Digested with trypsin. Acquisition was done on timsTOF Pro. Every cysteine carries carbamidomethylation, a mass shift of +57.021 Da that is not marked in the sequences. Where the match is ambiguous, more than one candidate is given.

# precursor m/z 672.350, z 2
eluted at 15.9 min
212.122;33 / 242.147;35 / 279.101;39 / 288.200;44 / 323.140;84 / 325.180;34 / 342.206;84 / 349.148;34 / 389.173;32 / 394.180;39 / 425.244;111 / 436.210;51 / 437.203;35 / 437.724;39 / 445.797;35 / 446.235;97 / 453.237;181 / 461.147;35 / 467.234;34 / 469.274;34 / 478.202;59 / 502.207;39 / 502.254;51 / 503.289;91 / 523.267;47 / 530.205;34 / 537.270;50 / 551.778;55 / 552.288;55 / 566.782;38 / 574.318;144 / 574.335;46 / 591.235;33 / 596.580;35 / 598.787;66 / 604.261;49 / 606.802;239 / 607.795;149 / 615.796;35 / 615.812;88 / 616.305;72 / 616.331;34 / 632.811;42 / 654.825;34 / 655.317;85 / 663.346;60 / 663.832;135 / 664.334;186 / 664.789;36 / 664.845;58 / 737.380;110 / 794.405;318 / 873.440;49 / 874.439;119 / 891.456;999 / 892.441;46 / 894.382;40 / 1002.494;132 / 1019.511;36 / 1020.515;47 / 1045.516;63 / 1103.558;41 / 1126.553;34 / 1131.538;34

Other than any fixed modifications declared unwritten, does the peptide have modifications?
Yes. On the peptide: dehydration on T3.

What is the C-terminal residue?
R (arginine).

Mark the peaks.
288.200 → y2 +LR
503.289 → y4 +NT
574.318 → y5 +A
737.380 → y6 +Y
794.405 → y7 +G
891.456 → y8 +P
446.235 → y8++
1019.511 → y9 +Q
551.778 → y10++ +T(-18.01)
615.812 → y11++ +Q
242.147 → b2 +IQ
325.180 → b3 +T(-18.01)
453.237 → b4 +Q
873.440 → y8-H2O
874.439 → y8-NH3
437.724 → y8-NH3++
1002.494 → y9-NH3
606.802 → y11-H2O++
436.210 → b4-NH3
425.244 → a4
663.346 → prec-H2O++
663.832 → prec-NH3++
349.148 → internal-YAN
604.261 → internal-PGYANT
664.334 → prec-NH3++ isotope

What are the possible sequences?
IQT(-18.01)QPGYANTLR
Confidence in the match: fairly high

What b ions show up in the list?
b2, b3 and b4.

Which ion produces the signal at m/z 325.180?
The peak at m/z 325.180 is the ion b3, which here means the first 3 residues (IQT), charge 1+.